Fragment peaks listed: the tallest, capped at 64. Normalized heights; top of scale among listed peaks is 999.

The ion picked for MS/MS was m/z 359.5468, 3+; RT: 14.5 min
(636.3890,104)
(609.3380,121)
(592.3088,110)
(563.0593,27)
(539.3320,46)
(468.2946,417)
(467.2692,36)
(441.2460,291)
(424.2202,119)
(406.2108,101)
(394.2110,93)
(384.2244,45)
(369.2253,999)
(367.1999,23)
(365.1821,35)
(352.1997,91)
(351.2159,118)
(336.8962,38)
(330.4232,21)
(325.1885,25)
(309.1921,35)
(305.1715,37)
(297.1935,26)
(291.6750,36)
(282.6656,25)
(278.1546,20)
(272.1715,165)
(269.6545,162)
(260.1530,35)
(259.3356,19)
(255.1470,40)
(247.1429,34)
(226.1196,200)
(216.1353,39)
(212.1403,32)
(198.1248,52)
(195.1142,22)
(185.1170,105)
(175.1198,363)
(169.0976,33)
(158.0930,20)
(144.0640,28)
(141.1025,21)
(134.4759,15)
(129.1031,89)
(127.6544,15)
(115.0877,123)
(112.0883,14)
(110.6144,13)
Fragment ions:
112.09 → imm(R-NH3)
141.10 → internal PA-CO
158.09 → y1-NH3
169.10 → internal PA
175.12 → y1
185.12 → y3^2
195.11 → internal PP
198.12 → b2-H2O
216.14 → b2
226.12 → internal PQ
255.15 → y2-NH3
269.65 → b5^2
272.17 → y2
305.17 → b6^2
351.22 → y3-H2O
352.20 → y3-NH3
369.23 → y3
394.21 → internal PQPA
424.22 → b4-NH3
441.25 → b4
468.29 → y4
539.33 → y5
592.31 → b6-NH3
609.34 → b6
636.39 → y6
ID: SKPQPAVPPR
Chance of being right: 0.95
Also possible: none
Molecular formula: C48H81N15O13 | Intensity explained: 81% | Observed mass: 1075.619 Da | Residues whose order the peaks leave open: S1-K2, P3-Q4

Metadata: Biological source: Homo sapiens. Digestion enzyme: trypsin. Fragmentation mode: HCD.